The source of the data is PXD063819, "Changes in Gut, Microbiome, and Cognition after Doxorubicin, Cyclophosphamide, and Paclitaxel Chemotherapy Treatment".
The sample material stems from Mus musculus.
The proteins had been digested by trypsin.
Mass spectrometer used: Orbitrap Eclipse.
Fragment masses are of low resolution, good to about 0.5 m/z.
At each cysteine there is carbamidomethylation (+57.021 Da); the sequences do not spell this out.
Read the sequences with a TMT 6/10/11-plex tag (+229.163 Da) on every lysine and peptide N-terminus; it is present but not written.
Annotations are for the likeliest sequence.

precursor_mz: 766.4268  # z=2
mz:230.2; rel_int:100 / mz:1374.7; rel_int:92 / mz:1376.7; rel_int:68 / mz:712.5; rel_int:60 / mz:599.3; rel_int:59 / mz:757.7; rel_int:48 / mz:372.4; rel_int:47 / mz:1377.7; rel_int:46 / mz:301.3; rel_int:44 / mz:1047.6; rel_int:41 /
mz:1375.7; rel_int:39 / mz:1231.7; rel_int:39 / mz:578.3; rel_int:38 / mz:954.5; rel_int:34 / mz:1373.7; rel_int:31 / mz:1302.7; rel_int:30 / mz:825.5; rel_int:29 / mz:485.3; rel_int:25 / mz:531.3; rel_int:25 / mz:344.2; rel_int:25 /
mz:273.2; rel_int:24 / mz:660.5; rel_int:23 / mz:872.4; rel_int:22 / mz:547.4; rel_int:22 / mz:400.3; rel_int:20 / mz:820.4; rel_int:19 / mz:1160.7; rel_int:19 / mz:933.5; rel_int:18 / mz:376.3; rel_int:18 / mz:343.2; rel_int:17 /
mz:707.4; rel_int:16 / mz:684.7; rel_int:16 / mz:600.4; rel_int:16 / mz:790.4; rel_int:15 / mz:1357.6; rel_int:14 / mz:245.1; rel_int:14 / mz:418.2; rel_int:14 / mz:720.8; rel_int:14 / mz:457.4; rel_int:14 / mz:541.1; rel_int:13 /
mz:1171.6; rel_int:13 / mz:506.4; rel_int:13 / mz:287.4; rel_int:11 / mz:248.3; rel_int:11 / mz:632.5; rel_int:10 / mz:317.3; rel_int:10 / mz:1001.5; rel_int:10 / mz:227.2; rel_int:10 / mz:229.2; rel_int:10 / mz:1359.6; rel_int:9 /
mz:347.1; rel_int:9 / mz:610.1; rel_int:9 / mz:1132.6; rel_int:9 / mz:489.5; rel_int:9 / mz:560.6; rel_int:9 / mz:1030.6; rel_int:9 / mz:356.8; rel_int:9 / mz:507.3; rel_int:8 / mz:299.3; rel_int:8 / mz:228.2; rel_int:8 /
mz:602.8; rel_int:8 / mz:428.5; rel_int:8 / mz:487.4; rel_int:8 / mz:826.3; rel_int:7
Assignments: y4 (418.2); y5 +C (578.3); y6 +E (707.4); y7 +L (820.4); y8 +L (933.5); y9 +N (1047.6); y10 +L (1160.7); y11 +A (1231.7); b1 +A (301.3); b2 +A (372.4); b3 +L (485.3); b4 +N (599.3); b5 +L (712.5); b6 +L (825.5); b7 +E (954.5); b9 +CG (1171.6); b11 +VS (1357.6); y2-NH3 (245.1); y3-H2O (343.2); y4-H2O (400.3); a1 (273.2); a3 (457.4); a2 or y3-NH3 (344.2); precursor-H2O²⁺ (757.7); b4 M+1 (600.4)
Likeliest peptide: AALNLLECGVSR [99%]
Elemental formula: C62[13C]4H115N18[15N]O20S
Precursor mass error: -0.0 ppm
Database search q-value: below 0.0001
Protein: Peptidoglycan recognition protein 1 (Pglyrp1, O88593)
Location: 134-145
Measured neutral mass: 1530.839 Da